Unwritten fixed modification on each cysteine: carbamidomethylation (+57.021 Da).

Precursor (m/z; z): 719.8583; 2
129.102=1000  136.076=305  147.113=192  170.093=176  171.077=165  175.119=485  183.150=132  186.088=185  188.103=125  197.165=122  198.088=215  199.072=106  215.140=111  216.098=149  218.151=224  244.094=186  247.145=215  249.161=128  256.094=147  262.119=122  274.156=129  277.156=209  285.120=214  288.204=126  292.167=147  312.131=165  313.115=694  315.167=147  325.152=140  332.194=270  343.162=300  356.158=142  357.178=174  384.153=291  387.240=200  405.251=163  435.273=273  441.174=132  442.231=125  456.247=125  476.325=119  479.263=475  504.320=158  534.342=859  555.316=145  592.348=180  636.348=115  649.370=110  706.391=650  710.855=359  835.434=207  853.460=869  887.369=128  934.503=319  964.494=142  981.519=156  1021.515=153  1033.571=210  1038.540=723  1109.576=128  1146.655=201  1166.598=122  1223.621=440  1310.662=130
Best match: QSGGAGQFGDVFIR (99%)
Molecular formula: C63H95N19O20; Calculated mass: 1437.7001 Da; Intensity explained: 53%; Bond coverage: 13 of 13; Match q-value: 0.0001; Species: Fusobacterium nucleatum
Matched peaks:
y1	175.119
int. GQ	186.088
a2	188.103
b2-H2O	198.088
b2-NH3	199.072
b2	216.098
int. VF	247.145
b3-NH3	256.094
y2	288.204
b4-H2O	312.131
b4-NH3	313.115
b5-NH3	384.153
y3	435.273
b6-NH3	441.174
y4	534.342
y5	649.370
y6	706.391
precursor-H2O++	710.855
y7	853.460
b10-H2O	887.369
y8-NH3	964.494
y8	981.519
y9-NH3	1021.515
y9	1038.540
y10	1109.576
y11	1166.598
y12	1223.621
y13	1310.662
Looks chimeric with: KYLVVNEIFNAK, 2+, precursor 719.41. Ions: y1 147.113, y2 218.151, b2 292.167, y3 332.194, b3 405.251, y4 479.263, b4 504.320, y5 592.348, y7 835.434, y8 934.503, y9 1033.571, y10 1146.655

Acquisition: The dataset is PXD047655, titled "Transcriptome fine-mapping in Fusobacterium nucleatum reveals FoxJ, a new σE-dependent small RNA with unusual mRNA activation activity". Organism of origin: Fusobacterium nucleatum subsp. nucleatum ATCC 23726. Sample details: strain: ATCC 23726; material: cells; genome: NZ_CP028109.1. Protease for the digest: trypsin. MS instrument: Orbitrap Fusion | fragmentation: HCD.